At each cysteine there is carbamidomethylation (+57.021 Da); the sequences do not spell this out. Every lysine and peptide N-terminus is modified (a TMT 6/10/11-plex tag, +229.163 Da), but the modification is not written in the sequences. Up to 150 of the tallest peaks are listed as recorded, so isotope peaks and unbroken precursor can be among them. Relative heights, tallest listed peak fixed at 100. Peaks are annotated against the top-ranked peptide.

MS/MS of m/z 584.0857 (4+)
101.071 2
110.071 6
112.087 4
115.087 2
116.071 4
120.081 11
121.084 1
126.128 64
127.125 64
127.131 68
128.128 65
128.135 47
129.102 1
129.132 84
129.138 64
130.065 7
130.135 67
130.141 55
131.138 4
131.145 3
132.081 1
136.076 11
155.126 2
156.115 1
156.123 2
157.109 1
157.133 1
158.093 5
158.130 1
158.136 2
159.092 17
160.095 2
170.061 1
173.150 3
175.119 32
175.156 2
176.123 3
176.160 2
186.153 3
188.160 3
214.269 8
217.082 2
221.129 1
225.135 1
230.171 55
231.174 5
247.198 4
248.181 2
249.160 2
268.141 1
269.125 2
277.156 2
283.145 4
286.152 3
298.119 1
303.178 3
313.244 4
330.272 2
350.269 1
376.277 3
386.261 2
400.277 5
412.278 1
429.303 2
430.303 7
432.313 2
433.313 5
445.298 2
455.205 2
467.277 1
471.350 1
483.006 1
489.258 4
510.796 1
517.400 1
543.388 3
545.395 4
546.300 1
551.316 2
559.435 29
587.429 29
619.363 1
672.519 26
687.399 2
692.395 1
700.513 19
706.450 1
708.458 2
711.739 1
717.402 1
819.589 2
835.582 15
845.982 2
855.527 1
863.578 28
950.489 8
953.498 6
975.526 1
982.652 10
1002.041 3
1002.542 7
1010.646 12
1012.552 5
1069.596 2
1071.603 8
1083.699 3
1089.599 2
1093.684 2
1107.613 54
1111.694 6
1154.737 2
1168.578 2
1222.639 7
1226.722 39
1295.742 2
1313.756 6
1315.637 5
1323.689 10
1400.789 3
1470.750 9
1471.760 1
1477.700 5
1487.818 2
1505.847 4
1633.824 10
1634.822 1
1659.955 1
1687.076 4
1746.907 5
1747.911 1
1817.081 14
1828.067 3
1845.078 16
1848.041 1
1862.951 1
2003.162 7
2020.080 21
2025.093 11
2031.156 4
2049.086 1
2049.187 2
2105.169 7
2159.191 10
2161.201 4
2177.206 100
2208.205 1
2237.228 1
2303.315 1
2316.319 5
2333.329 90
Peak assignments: 175.119 y1, 303.178 y2, 489.258 y3, 467.277 y5++, 510.796 y6++, 1107.613 y7, 1222.639 y8, 1323.689 y9, 1470.750 y10, 1633.824 y11, 1746.907 y12, 587.429 b1, 700.513 b2, 863.578 b3, 1010.646 b4, 1111.694 b5, 1226.722 b6, 1313.756 b7, 1400.789 b8, 1487.818 b9, 1845.078 b10, 2031.156 b11, 157.109 y1-H2O, 158.093 y1-NH3, 286.152 y2-NH3, 1089.599 y7-H2O, 1093.684 b5-H2O, 1295.742 b7-H2O, 1071.603 b12-NH3++, 559.435 a1, 672.519 a2, 835.582 a3, 982.652 a4, 1083.699 a5, 1817.081 a10, 2003.162 a11, 2333.329 precursor, 217.082 internal TD, 249.160 internal IY-CO, 277.156 internal IY, 445.298 internal SK, 619.363 internal SSSK, 101.071 imm Q, 112.087 imm R-NH3, 120.081 imm F, 136.076 imm Y, 159.092 imm W, 230.171 cleaved tag, 126.128 tag reporter, 127.125 tag reporter, 127.131 tag reporter, 128.128 tag reporter, 128.135 tag reporter, 129.132 tag reporter, 129.138 tag reporter, 130.135 tag reporter, 130.141 tag reporter, 131.138 tag reporter, 131.145 tag reporter, 121.084 imm F isotope, 160.095 imm W isotope, 176.123 y1 isotope, 231.174 cleaved tag isotope, 1471.760 y10 isotope, 1634.822 y11 isotope, 1747.911 y12 isotope
Plausible peptides: {"KIYFTDSSSKWQR": "99%"}
Mods: only the fixed ones
Formula: C99[13C]12H172N23[15N]3O28
Calculated mass: 2332.3148 Da
Precursor mass error: -0.5 ppm
Intensity explained: 77%
Source protein: Adipocyte plasma membrane-associated protein (APMAP, Q9HDC9)
Position in protein: 211-223

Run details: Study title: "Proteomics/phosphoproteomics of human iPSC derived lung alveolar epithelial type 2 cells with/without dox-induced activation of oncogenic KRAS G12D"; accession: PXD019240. Sample origin: Homo sapiens. The digestion used trypsin. MS/MS acquired on Q Exactive HF-X. Fragment peaks have been charge-reduced to 1+ wherever their charge could be determined.